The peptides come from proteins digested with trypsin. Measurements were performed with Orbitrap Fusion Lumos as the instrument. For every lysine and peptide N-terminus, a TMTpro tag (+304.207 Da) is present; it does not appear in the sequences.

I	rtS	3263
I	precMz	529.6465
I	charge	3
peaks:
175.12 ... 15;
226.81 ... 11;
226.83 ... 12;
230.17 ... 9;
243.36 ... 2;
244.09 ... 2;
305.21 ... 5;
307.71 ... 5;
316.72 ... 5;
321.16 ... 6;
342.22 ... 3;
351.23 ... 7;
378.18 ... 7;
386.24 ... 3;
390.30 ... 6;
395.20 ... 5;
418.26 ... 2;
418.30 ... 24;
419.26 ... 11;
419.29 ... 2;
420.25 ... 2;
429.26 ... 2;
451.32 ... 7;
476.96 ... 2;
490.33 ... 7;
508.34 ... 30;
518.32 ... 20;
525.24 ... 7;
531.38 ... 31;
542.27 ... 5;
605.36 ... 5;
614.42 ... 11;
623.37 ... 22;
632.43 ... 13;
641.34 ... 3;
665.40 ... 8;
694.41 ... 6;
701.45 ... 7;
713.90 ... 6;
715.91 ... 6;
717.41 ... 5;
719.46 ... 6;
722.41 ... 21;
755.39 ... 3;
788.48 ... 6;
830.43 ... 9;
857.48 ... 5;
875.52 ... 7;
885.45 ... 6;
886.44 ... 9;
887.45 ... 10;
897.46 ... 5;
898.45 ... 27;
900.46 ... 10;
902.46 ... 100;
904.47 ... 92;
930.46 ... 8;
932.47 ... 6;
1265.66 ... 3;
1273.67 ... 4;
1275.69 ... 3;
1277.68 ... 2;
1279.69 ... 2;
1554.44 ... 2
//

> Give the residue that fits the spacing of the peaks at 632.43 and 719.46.
A gap of 87.03 fits serine (S), residue mass 87.03.

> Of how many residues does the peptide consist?
10 residues long.

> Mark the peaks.
244.09  internal ADG
305.21  whole tag
390.30  a1
418.30  b1
451.32  y1
490.33  y2-H2O
508.34  y2
531.38  b2
605.36  y3-H2O
614.42  b3-H2O
623.37  y3
632.43  b3
694.41  y4
701.45  b4-H2O
719.46  b4
788.48  b5-H2O
875.52  b6-H2O

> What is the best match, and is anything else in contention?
{"LITSSSADGK": "99%"}

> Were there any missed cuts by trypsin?
None present.

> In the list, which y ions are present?
y1, y2, y3 and y4.

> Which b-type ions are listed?
b1, b2, b3 and b4.

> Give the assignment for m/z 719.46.
m/z 719.46 corresponds to b4, i.e. the first 4 residues (LITS), charge 1+.